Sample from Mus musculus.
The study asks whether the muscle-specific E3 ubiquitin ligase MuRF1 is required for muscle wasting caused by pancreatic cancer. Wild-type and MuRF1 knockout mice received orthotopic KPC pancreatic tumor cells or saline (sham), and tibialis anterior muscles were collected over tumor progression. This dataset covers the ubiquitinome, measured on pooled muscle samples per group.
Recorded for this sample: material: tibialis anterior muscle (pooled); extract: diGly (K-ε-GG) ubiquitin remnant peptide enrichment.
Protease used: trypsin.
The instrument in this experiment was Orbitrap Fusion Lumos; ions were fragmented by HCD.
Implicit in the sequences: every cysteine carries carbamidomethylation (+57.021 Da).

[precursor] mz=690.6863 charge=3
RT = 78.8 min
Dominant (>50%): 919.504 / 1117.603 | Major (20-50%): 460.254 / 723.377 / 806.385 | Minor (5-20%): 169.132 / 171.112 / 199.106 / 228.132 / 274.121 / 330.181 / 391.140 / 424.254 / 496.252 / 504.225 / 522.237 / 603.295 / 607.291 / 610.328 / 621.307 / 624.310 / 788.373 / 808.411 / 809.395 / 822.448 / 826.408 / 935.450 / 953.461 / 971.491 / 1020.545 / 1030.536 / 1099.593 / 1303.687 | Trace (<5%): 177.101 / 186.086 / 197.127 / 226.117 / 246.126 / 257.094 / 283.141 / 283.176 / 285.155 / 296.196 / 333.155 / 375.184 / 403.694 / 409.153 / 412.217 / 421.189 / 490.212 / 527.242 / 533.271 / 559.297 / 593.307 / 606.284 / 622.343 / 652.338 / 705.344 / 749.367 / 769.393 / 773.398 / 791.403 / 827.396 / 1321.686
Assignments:
- y3, 496.252
- y4, 624.310
- y5, 723.377
- y6, 822.448
- y7, 919.504
- y7++, 460.254
- y8, 1020.545
- y9, 1117.603
- y9++, 559.297
- y11, 1321.686
- b2, 274.121
- b3, 421.189
- b4, 522.237
- b5, 621.307
- b6, 749.367
- b7, 806.385
- b8, 953.461
- y4-NH3, 607.291
- y9-H2O, 1099.593
- y11-H2O, 1303.687
- y11-H2O++, 652.338
- b4-H2O, 504.225
- b5-H2O, 603.295
- b7-H2O, 788.373
- b8-H2O, 935.450
- a2, 246.126
- a5, 593.307
- int(PV-CO), 169.132
- int(PT-CO), 171.112
- int(QG), 186.086
- int(PV), 197.127
- int(PT), 199.106
- int(VQ), 228.132
- int(VQG), 285.155
- int(PVV), 296.196
- int(QGF), 333.155
- int(CFT-H2O), 391.140
- int(CFT), 409.153
- int(PVVQ), 424.254
- int(PVVQW), 610.328
- int(PVVQWY), 773.398
Proposed sequence: LCFTVQGFPTPVVQWYK [0.99]
Mods: only the fixed ones | Error: -3.6 ppm | Share of listed intensity explained: 82% | Source protein: Myomesin 2 (Myom2, Q14BI5) | Position in protein: 173-189 | Protein's organism: Mus musculus | Measured neutral mass: 2069.037 Da